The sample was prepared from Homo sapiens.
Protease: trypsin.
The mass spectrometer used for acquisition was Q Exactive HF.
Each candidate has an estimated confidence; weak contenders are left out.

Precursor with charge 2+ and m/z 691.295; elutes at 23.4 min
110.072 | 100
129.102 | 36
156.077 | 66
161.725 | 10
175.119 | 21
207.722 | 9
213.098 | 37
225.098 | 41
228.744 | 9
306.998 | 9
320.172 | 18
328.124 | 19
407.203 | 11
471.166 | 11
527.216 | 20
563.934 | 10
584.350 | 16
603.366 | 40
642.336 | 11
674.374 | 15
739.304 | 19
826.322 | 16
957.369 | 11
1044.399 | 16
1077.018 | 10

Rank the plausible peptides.
LSHSMSPDAQDGH (0.99)

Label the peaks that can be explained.
156.077: y_1; 213.098: y_2; 328.124: y_3; 527.216: y_5; 739.304: y_7; 826.322: y_8; 957.369: y_9; 1044.399: y_10; 320.172: b_3-H2O; 407.203: b_4-H2O; 225.098: int(SH); 110.072: H immonium